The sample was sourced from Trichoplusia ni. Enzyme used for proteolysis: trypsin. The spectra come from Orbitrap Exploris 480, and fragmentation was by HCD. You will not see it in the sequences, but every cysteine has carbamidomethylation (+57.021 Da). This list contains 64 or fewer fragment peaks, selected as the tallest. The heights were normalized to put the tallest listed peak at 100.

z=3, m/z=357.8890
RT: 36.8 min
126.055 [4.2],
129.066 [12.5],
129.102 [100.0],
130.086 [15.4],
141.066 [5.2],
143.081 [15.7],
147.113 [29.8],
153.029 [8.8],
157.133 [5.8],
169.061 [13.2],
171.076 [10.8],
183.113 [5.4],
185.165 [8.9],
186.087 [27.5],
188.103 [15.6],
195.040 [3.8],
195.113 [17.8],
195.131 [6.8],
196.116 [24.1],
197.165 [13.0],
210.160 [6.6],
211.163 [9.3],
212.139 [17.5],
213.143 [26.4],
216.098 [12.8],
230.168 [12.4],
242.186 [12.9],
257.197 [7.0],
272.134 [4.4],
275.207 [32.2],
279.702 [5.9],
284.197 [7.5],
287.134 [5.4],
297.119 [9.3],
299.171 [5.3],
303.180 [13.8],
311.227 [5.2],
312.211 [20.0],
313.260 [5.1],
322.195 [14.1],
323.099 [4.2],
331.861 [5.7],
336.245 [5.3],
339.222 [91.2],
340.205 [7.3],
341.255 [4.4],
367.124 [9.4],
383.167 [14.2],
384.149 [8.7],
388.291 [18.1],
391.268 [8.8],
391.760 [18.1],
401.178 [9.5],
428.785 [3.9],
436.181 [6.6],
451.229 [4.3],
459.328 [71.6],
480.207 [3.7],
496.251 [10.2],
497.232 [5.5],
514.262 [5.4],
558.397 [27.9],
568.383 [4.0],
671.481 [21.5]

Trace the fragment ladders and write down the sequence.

Precursor record: m/z 357.8890 | charge 3+ | neutral mass 1070.645 Da.

Take water plus a proton (19.018) as the start and read the y series from the C-terminus:
y1 147.113: +128.095 = K
y2 275.207: +128.094 = K
y3 388.291: +113.084 = L/I
y4 459.328: +71.037 = A
y5 558.397: +99.069 = V
y6 671.481: +113.084 = L/I
Gap between the last y ion and the whole peptide (MH+): 400.17 = a stretch of undetermined residues

b series, read from the N-terminus, starting from a proton (1.007):
b2 216.098: +215.091 = possibly N + T, or Q + S
b4 401.178: +185.080 = possibly A + N, or G + Q
b5 514.262: +113.084 = L/I

So far the sequence reads (215.091 Da)(185.080 Da)LVALKK, with masses in place of the unread parts. Read L as L or I.

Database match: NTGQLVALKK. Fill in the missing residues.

215.091 = NT (calculated 215.091)
185.080 = GQ (calculated 185.080)
The whole peptide comes to 1070.645 Da, against 1070.645 measured.

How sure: secure, 99%
What each peak is: 129.10 [y1-H2O] | 459.33 [y4] | 275.21 [y2] | 147.11 [y1] | 558.40 [y5] | 671.48 [y6] | 391.76 [y7-NH3^2+] | 388.29 [y3] | 188.10 [a2] | 130.09 [y1-NH3] | 383.17 [b4-H2O] | 216.10 [b2] | 230.17 [y4^2+] | 496.25 [b5-H2O] | 401.18 [b4] | 384.15 [b4-NH3] | 284.20 [int LVA] | 257.20 [y2-H2O] | 279.70 [y5^2+] | 497.23 [b5-NH3] | 287.13 [int TGQ] | 514.26 [b5] | 299.17 [int GQL] | 336.25 [y6^2+] | 428.79 [y8^2+]